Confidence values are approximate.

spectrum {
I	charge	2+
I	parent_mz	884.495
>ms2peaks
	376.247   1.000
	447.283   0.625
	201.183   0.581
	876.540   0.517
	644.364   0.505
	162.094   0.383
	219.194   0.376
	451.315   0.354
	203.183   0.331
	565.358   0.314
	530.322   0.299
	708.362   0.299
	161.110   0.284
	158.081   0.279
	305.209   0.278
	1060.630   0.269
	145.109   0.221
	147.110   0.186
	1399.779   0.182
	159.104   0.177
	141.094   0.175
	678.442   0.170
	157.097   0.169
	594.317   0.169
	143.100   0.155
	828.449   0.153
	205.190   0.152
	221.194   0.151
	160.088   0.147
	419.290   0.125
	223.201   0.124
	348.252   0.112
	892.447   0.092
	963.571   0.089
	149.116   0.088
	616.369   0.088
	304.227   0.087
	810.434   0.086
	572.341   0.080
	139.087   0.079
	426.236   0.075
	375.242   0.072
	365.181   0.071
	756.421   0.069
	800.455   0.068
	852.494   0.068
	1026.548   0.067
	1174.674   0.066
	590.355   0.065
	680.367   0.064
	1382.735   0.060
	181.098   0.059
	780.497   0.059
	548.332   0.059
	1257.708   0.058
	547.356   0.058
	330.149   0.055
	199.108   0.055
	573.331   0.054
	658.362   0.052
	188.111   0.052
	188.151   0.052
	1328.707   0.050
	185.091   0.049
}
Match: [iTRAQ8plex]-AAM[Oxidation]NPSPTLNK[iTRAQ8plex] (99%)
Elemental formula: C62[13C]14H130N20[15N]2O23S; Cleavages seen: 9 of 10; Protein: Isocitrate dehydrogenase (NADP(+)) (PHATRDRAFT_45017, B7FVA8); Location: 791-801; Species: Phaeodactylum tricornutum; Residues the ladder does not order: P7-T8
Annotation:
305.209: intact tag
348.252: a1
376.247: b1
419.290: a2
447.283: b2
451.315: y1
530.322: b3-CH4SO
548.332: y2-NH3
565.358: y2
594.317: b3
644.364: b4-CH4SO
678.442: y3
680.367: a4
708.362: b4
828.449: b6-CH4SO
852.494: parent-CH4SO^2
876.540: y5
892.447: b6
963.571: y6
1026.548: b8-CH4SO
1060.630: y7
1174.674: y8
1257.708: y9-CH4SO

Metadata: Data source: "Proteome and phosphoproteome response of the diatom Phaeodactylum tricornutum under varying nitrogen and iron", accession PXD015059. Taxon: Phaeodactylum tricornutum. The diatom Phaeodactylum tricornutum was grown under varying iron levels over a diel cycle, or under short-term nitrogen changes with different nitrogen sources. The proteome and phosphoproteome were profiled with iTRAQ labelling to find phosphorylation changes tied to nutrient status. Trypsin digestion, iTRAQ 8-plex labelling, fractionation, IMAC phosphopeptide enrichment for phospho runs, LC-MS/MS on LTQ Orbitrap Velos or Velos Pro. Conditions of this sample: material: cells. The protease here was trypsin. Instrument for these spectra: LTQ Orbitrap Velos.